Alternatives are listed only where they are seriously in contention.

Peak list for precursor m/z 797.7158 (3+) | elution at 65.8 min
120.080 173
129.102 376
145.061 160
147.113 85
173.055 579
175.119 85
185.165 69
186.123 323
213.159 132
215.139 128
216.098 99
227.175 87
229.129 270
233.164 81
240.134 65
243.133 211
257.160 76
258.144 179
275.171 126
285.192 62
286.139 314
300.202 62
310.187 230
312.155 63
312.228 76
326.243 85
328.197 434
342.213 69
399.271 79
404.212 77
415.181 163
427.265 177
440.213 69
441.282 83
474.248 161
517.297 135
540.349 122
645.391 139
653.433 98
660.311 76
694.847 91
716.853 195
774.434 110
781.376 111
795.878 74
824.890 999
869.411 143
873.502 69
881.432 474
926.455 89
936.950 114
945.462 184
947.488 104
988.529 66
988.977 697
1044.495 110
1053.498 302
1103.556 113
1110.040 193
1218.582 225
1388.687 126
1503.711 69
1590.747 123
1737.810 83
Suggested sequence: [Carbamyl]-ELESQISELQEDLESERASR [confident, 99%]
Modifications: carbamylation on the N-terminus
Molecular formula: C96H159N29O42
Error: +2.4 ppm
Share of listed intensity explained: 52%
Bonds covered: 11 of 19
Measured neutral mass: 2390.126 Da
Order taken from the database: Q10-D12, L13-S19
Labelled peaks:
120.080 173 unknown
129.102 376 unknown
145.061 160 a1
147.113 85 unknown
173.055 579 b1
175.119 85 y1
185.165 69 unknown
186.123 323 unknown
213.159 132 unknown
215.139 128 internal-LE-CO
216.098 99 internal-SQ
227.175 87 unknown
229.129 270 unknown
233.164 81 unknown
240.134 65 unknown
243.133 211 internal-LE
257.160 76 unknown
258.144 179 a2
275.171 126 unknown
285.192 62 unknown
286.139 314 b2
300.202 62 unknown
310.187 230 unknown
312.155 63 unknown
312.228 76 unknown
326.243 85 unknown
328.197 434 unknown
342.213 69 unknown
399.271 79 unknown
404.212 77 unknown
415.181 163 b3
427.265 177 unknown
440.213 69 unknown
441.282 83 unknown
474.248 161 y8++
517.297 135 unknown
540.349 122 unknown
645.391 139 unknown
653.433 98 unknown
660.311 76 y11++
694.847 91 unknown
716.853 195 y12++
774.434 110 unknown
781.376 111 y13++
795.878 74 unknown
824.890 999 y14++
869.411 143 unknown
873.502 69 unknown
881.432 474 y15++
926.455 89 unknown
936.950 114 y16-NH3++
945.462 184 y16++
947.488 104 y8
988.529 66 unknown
988.977 697 y17++
1044.495 110 y9-H2O
1053.498 302 y18++
1103.556 113 unknown
1110.040 193 y19++
1218.582 225 unknown
1388.687 126 unknown
1503.711 69 unknown
1590.747 123 unknown
1737.810 83 unknown

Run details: Organism(s): Homo sapiens. Conditions of this sample: clinical group: histologically normal; time: fetal; material: testis; extract: basic reversed-phase peptide fractionation; method: basic reversed-phase fractionation, LTQ Orbitrap Elite; fraction: 10. Protease: trypsin. The method of fragmentation was HCD.